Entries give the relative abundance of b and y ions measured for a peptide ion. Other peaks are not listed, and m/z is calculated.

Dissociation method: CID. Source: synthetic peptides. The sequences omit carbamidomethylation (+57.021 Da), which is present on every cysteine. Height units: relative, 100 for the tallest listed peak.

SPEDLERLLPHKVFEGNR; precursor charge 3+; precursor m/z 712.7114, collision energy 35
238.12 1 y4^2
289.16 1 y2
314.13 2 b3
346.18 17 y3
361.19 1 y6^2
414.20 10 b7^2
425.23 12 y7^2
429.16 4 b4
470.74 9 b8^2
475.23 8 y4
493.76 13 y8^2
527.28 6 b9^2
542.25 56 b5
542.29 56 y9^2
575.81 2 b10^2
598.83 5 y10^2
622.29 69 y5
644.34 26 b11^2
655.37 4 y11^2
671.29 5 b6
708.39 1 b12^2
721.36 72 y6
733.42 19 y12^2
757.92 41 b13^2
797.94 11 y13^2
827.39 9 b7
831.45 9 b14^2
849.46 52 y7
854.49 23 y14^2
895.98 15 b15^2
912.00 29 y15^2
924.49 2 b16^2
940.47 18 b8
976.52 23 y16^2
981.51 8 b17^2
986.52 12 y8
1053.56 100 b9
1083.57 29 y9
1150.61 3 b10
1196.65 1 y10
1287.67 11 b11
1309.74 1 y11
1415.76 1 b12
1514.83 1 b13

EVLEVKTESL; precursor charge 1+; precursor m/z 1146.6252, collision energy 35
342.20 8 b3
348.18 1 y3
449.22 1 y4
471.24 22 b4
570.31 33 b5
577.32 41 y5
676.39 33 y6
698.41 11 b6
799.46 41 b7
805.43 11 y7
918.51 18 y8
928.50 100 b8
1015.53 54 b9
1017.58 5 y9

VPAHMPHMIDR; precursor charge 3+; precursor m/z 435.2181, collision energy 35
145.58 1 y2^2
175.12 11 y1
197.13 9 b2
202.12 1 y3^2
203.12 4 b4^2
267.64 3 y4^2
268.17 3 b3
290.15 2 y2
336.17 28 y5^2
384.69 9 y6^2
385.69 20 b7^2
405.22 12 b4
450.21 9 y7^2
451.21 27 b8^2
507.75 4 b9^2
518.74 29 y8^2
534.27 22 y4
536.26 6 b5
554.26 100 y9^2
565.27 18 b10^2
602.79 95 y10^2
633.32 1 b6
671.33 3 y5
768.38 14 y6
770.38 1 b7
899.42 5 y7
901.42 1 b8
1036.48 1 y8
1107.52 1 y9

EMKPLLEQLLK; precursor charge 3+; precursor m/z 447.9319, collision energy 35
147.11 23 y1
187.14 1 y3^2
195.10 1 b3^2
251.17 5 y4^2
260.20 28 y2
261.09 3 b2
300.16 1 b5^2
315.69 25 y5^2
356.71 1 b6^2
372.24 34 y6^2
373.28 15 y3
389.19 1 b3
421.23 2 b7^2
428.78 3 y7^2
477.31 2 y8^2
485.26 1 b8^2
486.24 1 b4
501.34 43 y4
541.35 12 y9^2
541.80 12 b9^2
598.34 2 b10^2
599.32 1 b5
606.87 1 y10^2
630.38 100 y5
712.41 1 b6
743.47 13 y6
841.45 1 b7
856.55 1 y7
953.60 1 y8
969.51 1 b8
1081.70 1 y9

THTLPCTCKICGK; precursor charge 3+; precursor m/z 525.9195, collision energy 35
204.13 2 y2
227.13 1 b4^2
239.11 25 b2
239.13 25 y4^2
275.65 1 b5^2
303.18 1 y5^2
340.16 3 b3
355.67 1 b6^2
364.16 3 y3
383.19 1 y6^2
406.19 1 b7^2
433.71 1 y7^2
453.25 2 b4
477.25 5 y4
550.25 1 b9^2
550.30 1 b5
562.26 52 y9^2
605.34 2 y5
606.80 2 b10^2
618.80 28 y10^2
669.32 100 y11^2
686.81 1 b11^2
710.33 1 b6
715.32 4 b12^2
737.85 1 y12^2
765.37 2 y6
811.38 1 b7
866.42 2 y7
971.41 1 b8
1026.45 1 y8
1099.50 1 b9
1123.51 3 y9
1236.59 1 y10

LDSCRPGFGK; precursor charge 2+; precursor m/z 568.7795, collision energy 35
204.13 2 y2
229.12 3 b2
253.14 1 y5^2
316.15 1 b3
316.64 1 b5^2
331.19 2 y6^2
351.20 1 y3
393.68 1 b7^2
408.22 1 y4
411.21 2 y7^2
454.72 100 y8^2
467.22 1 b8^2
476.18 1 b4
495.73 1 b9^2
505.28 14 y5
512.24 19 y9^2
632.28 12 b5
661.38 5 y6
729.33 1 b6
786.36 2 b7
821.41 4 y7
908.44 11 y8
933.42 7 b8
990.45 5 b9
1023.47 4 y9

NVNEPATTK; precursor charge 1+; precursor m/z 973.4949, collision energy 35
328.16 1 b3
349.21 5 y3
420.25 2 y4
457.20 7 b4
517.30 100 y5
554.26 1 b5
625.29 4 b6
646.34 8 y6
726.34 7 b7
760.38 26 y7
827.39 11 b8
859.45 6 y8

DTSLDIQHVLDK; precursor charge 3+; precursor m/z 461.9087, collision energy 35
147.11 1 y1
217.08 9 b2
262.14 1 y2
304.11 1 b3
306.18 1 y5^2
370.21 1 y6^2
375.22 1 y3
417.20 1 b4
426.75 7 y7^2
455.72 37 b8^2
474.29 1 y4
484.26 14 y8^2
532.22 1 b5
540.81 16 y9^2
561.79 2 b10^2
584.32 100 y10^2
611.35 1 y5
619.31 1 b11^2
634.85 2 y11^2
645.31 1 b6
739.41 1 y6
773.37 1 b7
852.49 1 y7
910.43 1 b8
967.52 1 y8

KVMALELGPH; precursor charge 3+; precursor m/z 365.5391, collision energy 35
104.06 1 M immonium
127.07 1 y2^2
156.08 10 y1
180.11 1 b3^2
212.12 32 y4^2
215.63 2 b4^2
228.17 1 b2
253.13 7 y2
272.17 14 b5^2
276.64 8 y5^2
310.15 94 y3
333.18 5 y6^2
336.69 46 b6^2
359.21 1 b3
368.70 1 y7^2
393.23 66 b7^2
421.74 9 b8^2
423.24 100 y4
430.25 47 b4
434.22 2 y8^2
470.27 1 b9^2
483.76 1 y9^2
543.33 51 b5
552.28 25 y5
665.36 1 y6
672.37 58 b6
736.40 1 y7
785.46 1 b7
842.48 1 b8

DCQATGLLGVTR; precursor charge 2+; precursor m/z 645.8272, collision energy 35
276.06 50 b2
276.17 50 y2
358.23 1 y7^2
375.24 14 y3
404.12 13 b3
432.26 100 y4
444.27 1 y9^2
475.16 32 b4
508.30 6 y10^2
545.34 51 y5
576.21 26 b5
588.31 66 y11^2
633.23 8 b6
658.42 14 y6
715.45 72 y7
746.31 29 b7
816.49 67 y8
859.40 56 b8
887.53 41 y9
916.42 9 b9
1015.49 62 b10
1015.59 62 y10
1116.54 7 b11
1175.62 1 y11

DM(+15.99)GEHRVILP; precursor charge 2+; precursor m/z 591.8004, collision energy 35
229.15 3 y2
263.07 1 b2
293.60 1 b5^2
299.21 1 y5^2
320.09 1 b3
342.24 1 y3
371.65 1 b6^2
421.18 7 b7^2
432.26 1 y7^2
441.31 1 y4
449.13 1 b4
460.77 1 y8^2
477.73 31 b8^2
534.27 100 b9^2
534.29 100 y9^2
586.19 1 b5
597.41 1 y5
734.47 2 y6
742.29 1 b6
841.36 2 b7
863.51 1 y7
920.53 1 y8
954.45 9 b8
1067.53 4 b9
1067.57 4 y9